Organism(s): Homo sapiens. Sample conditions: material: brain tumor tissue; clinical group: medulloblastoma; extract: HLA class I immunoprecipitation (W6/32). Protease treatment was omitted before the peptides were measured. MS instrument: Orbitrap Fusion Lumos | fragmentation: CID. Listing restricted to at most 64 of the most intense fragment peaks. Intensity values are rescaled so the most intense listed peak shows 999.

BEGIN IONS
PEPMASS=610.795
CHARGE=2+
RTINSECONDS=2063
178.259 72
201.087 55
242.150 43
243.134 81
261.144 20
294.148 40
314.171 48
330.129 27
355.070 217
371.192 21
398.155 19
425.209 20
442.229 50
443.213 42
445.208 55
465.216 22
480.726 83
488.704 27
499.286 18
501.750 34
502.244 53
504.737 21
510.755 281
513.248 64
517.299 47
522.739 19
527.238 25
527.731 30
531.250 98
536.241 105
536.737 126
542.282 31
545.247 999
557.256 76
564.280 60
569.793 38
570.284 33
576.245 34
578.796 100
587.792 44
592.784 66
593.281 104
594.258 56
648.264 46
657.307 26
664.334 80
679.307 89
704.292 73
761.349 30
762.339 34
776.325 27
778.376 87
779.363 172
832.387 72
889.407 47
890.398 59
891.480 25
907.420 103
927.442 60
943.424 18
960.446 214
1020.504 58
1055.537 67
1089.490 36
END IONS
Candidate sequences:
#1 AEIQDM(+15.99)KQEL (0.99)
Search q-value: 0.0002; Stretches of unproven order: A1-E2
Peak labels: 261.14 = y2, 517.30 = y4, 664.33 = y5, 779.36 = y6, 907.42 = y7, 1020.50 = y8, 510.76 = y8++, 201.09 = b2, 314.17 = b3, 442.23 = b4, 557.26 = b5, 704.29 = b6, 832.39 = b7, 960.45 = b8, 480.73 = b8++, 1089.49 = b9, 545.25 = b9++, 243.13 = y2-H2O, 371.19 = y3-H2O, 499.29 = y4-H2O, 761.35 = y6-H2O, 762.34 = y6-NH3, 889.41 = y7-H2O, 890.40 = y7-NH3, 445.21 = y7-H2O++, 501.75 = y8-H2O++, 502.24 = y8-NH3++, 943.42 = b8-NH3, 536.24 = b9-H2O++, 536.74 = b9-NH3++, 578.80 = prec-CH4SO++, 242.15 = int(IQ)